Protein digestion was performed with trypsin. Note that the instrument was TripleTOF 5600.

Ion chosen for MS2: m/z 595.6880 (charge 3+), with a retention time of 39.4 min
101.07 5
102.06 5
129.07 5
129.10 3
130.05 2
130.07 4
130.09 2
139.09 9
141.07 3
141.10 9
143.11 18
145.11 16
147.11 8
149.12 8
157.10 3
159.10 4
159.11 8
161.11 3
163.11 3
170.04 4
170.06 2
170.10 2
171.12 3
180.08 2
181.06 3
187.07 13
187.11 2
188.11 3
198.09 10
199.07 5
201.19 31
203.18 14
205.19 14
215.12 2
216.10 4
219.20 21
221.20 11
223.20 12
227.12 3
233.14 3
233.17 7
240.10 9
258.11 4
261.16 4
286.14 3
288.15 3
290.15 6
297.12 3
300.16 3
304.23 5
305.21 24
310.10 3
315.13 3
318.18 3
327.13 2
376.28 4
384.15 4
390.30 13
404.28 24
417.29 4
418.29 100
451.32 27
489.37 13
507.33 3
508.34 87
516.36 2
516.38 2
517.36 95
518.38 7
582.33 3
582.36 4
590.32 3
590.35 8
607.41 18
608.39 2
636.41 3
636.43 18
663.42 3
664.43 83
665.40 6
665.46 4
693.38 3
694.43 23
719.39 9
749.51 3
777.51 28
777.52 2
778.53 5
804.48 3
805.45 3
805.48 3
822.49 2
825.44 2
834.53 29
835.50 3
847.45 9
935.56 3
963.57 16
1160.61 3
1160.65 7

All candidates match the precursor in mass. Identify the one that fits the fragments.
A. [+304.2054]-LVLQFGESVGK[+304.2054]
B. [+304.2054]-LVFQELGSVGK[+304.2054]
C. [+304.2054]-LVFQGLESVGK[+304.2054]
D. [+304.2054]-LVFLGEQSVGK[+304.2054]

Candidate D.

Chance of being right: 99%
Matched peaks:
y1	451.32
y2	508.34
y3	607.41
y4	694.43
y5	822.49
b1	418.29
b2	517.36
b3	664.43
b4	777.52
b5	834.53
b6	963.57
y5-H2O	804.48
y5-NH3	805.48
b8-H2O	1160.65
a1	390.30
a2	489.37
a3	636.43
int. EQ	258.11
int. FLG	318.18
whole tag	305.21